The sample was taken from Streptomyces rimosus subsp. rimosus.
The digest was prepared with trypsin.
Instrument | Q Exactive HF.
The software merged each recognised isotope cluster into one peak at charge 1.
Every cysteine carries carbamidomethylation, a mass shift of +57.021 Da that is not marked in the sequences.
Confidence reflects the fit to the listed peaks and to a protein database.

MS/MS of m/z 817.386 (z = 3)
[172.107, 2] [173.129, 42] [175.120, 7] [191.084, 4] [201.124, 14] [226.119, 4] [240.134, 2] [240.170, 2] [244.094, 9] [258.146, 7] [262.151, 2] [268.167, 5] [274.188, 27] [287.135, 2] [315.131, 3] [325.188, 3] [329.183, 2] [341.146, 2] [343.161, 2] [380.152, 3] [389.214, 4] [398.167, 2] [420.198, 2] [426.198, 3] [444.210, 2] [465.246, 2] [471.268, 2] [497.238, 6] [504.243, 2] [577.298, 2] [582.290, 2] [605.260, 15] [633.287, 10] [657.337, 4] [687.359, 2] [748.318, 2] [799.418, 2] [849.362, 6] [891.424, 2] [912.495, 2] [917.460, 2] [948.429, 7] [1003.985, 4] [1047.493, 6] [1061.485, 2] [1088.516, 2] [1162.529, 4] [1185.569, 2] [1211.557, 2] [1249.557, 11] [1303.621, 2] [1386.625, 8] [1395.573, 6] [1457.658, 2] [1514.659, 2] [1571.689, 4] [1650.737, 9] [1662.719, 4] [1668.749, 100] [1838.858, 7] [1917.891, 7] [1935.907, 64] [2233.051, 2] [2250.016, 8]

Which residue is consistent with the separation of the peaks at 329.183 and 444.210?
Measured gap 115.027 versus residue mass 115.027: a match to aspartate (D).

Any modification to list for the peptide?
Negative.

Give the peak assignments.
  175.120 y1 +R
  274.188 y2 +V
  389.214 y3 +D
  504.243 y4 +D
  633.287 y5 +E
  748.318 y6 +D
  849.362 y7 +T
  948.429 y8 +V
  1047.493 y9 +V
  1162.529 y10 +D
  1249.557 y11 +S
  1386.625 y12 +H
  1457.658 y13 +A
  1571.689 y15 +GG
  1668.749 y16 +P
  891.424 y17 2+ +L
  1838.858 y18 +G
  1935.907 y19 +P
  1003.985 y20 2+ +A
  1061.485 y21 2+ +D
  2250.016 y23 +GA
  201.124 b2 +TV
  258.146 b3 +G
  329.183 b4 +A
  444.210 b5 +D
  1650.737 y16-H2O
  1917.891 y19-H2O
  240.134 b3-H2O
  426.198 b5-H2O
  497.238 b6-H2O
  173.129 a2
  226.119 int(APG)
  244.094 int(GAD)
  268.167 int(PGL)
  315.131 int(GADA)
  325.188 int(GLPG)
  341.146 int(DAPG)
  343.161 int(VGAD)
  420.198 int(PGGAH)

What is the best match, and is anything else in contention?
TVGADAPGLPGGAHSDVVTDEDDVR, 99%